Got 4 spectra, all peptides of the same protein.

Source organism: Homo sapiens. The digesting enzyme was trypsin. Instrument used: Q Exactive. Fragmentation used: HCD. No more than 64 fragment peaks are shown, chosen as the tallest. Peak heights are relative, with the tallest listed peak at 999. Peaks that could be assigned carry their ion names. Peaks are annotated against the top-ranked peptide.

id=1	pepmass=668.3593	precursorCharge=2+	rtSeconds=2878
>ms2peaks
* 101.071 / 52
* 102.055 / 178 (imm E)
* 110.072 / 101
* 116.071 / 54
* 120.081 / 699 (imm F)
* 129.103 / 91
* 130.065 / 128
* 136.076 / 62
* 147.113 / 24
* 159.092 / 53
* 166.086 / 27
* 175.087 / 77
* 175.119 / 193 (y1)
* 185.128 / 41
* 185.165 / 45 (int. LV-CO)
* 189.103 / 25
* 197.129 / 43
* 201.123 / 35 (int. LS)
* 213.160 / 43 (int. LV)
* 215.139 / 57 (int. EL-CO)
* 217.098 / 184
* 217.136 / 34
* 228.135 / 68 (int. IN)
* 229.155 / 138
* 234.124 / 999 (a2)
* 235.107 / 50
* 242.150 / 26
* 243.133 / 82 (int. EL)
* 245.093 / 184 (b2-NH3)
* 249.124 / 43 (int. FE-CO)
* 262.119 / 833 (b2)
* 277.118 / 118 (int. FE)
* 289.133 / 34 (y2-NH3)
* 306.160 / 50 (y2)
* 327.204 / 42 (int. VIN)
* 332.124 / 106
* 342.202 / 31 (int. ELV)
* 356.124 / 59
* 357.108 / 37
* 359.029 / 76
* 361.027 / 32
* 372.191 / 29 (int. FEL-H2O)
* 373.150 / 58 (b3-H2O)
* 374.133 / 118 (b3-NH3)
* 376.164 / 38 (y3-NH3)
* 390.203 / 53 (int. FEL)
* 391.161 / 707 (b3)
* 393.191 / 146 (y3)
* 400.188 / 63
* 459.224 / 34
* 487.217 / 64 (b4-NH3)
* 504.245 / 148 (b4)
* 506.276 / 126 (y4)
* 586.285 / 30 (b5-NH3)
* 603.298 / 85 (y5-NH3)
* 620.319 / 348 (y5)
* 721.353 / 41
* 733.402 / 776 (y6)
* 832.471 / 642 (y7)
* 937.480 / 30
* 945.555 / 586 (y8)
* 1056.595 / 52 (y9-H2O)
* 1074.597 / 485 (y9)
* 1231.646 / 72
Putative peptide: NFELVINLSMR, secure, 99%

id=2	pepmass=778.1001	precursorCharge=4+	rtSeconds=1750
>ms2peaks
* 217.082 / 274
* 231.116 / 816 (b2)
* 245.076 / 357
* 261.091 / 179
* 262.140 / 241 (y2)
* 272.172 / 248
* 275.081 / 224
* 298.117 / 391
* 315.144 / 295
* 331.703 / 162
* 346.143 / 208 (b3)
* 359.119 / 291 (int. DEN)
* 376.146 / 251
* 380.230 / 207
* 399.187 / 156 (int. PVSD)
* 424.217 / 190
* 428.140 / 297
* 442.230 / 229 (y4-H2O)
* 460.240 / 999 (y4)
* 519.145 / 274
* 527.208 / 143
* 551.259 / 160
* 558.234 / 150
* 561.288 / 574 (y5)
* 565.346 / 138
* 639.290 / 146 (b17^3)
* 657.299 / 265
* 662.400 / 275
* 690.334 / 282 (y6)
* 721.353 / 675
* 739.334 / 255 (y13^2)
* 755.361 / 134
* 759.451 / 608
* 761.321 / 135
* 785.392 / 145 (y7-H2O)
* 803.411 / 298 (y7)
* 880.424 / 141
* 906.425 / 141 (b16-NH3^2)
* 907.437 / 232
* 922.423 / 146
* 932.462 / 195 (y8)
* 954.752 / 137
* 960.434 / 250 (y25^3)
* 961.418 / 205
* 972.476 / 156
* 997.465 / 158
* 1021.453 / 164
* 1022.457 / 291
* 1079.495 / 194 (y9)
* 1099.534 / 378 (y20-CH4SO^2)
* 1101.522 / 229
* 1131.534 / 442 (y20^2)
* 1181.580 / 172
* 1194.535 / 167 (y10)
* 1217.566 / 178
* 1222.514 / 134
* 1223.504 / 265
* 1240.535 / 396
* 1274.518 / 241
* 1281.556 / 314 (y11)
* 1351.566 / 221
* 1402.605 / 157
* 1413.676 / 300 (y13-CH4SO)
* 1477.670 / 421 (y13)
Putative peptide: MVDENC[Carbamidomethyl]VGFDHTVKPVSDM[Oxidation]ELETPTDK, secure, 99%

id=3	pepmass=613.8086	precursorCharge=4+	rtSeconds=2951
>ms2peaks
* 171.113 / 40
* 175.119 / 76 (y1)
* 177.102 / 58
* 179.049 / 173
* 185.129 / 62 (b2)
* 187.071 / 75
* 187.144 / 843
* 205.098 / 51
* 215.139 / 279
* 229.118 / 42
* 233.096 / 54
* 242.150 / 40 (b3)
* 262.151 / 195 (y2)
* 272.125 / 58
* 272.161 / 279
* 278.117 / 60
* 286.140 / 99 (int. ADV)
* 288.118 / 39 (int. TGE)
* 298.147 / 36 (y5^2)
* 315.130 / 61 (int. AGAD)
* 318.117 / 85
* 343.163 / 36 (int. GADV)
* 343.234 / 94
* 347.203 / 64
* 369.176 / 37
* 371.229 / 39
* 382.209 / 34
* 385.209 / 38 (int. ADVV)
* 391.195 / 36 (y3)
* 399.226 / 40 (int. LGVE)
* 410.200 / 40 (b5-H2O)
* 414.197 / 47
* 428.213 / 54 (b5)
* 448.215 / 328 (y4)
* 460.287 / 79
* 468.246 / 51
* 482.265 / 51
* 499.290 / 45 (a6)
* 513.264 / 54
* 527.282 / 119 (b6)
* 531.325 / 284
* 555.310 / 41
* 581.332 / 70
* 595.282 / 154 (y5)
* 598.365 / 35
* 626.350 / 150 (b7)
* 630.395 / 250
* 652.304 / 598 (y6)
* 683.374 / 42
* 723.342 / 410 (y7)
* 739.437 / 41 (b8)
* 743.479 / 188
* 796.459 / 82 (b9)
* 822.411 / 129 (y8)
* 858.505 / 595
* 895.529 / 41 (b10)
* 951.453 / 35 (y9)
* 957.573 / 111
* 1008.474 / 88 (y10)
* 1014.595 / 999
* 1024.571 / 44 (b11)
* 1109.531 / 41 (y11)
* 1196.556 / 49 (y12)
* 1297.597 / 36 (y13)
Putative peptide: LAGADVVLGVEMTSTGEVAGFGESR, secure, 99%

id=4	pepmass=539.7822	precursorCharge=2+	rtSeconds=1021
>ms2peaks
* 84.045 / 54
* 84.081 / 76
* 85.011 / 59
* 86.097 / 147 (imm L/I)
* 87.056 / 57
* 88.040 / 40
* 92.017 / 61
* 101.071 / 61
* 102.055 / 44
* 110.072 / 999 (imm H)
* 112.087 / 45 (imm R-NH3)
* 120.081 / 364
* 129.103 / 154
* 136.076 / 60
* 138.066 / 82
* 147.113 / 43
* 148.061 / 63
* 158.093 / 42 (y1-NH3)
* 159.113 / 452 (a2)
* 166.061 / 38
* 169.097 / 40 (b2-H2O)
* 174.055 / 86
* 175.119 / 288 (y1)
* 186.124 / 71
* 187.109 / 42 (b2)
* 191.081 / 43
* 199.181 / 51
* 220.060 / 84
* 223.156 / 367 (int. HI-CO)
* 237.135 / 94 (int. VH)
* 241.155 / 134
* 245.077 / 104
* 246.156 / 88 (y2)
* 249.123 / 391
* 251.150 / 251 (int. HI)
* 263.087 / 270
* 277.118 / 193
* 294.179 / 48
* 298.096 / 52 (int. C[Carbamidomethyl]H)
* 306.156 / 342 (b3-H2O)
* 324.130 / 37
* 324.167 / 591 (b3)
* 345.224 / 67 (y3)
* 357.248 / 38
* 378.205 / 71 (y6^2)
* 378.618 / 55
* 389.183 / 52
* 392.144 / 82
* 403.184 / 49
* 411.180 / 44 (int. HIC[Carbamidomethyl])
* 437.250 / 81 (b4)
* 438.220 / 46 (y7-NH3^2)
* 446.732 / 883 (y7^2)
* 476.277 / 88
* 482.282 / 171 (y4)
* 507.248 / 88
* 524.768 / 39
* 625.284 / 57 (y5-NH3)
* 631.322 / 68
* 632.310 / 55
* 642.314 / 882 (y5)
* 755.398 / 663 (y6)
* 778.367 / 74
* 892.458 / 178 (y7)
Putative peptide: SVHIC[Carbamidomethyl]HVAR, secure, 99%

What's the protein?
Multifunctional protein CAD (CAD, P27708).